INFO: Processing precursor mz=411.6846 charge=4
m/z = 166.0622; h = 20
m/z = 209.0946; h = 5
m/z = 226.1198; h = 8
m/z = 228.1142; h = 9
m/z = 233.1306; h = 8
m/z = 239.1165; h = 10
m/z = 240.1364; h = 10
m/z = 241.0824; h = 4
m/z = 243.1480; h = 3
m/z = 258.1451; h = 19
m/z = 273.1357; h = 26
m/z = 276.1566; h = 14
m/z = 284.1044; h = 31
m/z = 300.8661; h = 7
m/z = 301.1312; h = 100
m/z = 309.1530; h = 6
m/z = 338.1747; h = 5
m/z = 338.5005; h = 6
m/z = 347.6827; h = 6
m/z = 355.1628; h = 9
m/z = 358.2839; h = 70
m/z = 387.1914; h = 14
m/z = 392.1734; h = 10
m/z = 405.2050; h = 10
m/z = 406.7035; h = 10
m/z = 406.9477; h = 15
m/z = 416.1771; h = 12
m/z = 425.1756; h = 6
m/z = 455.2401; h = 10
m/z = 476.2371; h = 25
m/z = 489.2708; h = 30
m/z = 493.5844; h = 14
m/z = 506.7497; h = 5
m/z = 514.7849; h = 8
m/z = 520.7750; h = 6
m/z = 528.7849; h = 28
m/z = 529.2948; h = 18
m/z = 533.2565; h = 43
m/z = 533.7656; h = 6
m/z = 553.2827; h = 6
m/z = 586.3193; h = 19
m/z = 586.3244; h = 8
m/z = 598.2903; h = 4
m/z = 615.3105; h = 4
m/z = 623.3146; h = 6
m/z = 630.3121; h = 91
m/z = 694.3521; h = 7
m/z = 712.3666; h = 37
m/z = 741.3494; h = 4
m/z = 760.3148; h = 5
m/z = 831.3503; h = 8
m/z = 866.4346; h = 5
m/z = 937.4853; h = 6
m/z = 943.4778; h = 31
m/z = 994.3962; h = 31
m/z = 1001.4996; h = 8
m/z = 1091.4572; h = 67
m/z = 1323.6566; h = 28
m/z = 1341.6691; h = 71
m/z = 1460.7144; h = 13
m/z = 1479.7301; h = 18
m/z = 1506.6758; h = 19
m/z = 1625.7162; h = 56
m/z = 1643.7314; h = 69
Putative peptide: HTGEKPYAC[Carbamidomethyl]AHC[Carbamidomethyl]GR
Certainty: 90%
Explained intensity: 20%
Bonds covered: 8 of 13
Protein: Zinc finger protein 771 (ZNF771, Q7L3S4)
Protein positions: 141-154
Protein's organism: Homo sapiens
Neutral mass: 1642.709 Da
Labelled peaks: 392.1734 -> y3 | 760.3148 -> y6 | 831.3503 -> y7 | 416.1771 -> y7 2+ | 994.3962 -> y8 | 1091.4572 -> y9 | 1506.6758 -> y13 | 239.1165 -> b2 | 425.1756 -> b4 | 553.2827 -> b5 | 866.4346 -> b8-H2O | 1643.7314 -> precursor

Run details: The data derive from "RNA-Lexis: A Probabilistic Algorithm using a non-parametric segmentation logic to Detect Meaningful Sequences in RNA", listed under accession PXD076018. The sample originates from Homo sapiens. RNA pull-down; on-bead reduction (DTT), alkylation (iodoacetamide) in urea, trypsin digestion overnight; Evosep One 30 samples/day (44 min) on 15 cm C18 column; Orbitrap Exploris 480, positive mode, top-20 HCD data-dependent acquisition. The protein sample was treated with trypsin for digestion. MS/MS acquired on Orbitrap Exploris 480. Peaks come from MaxQuant's processed lists, in which most multiply charged fragments are given as 1+.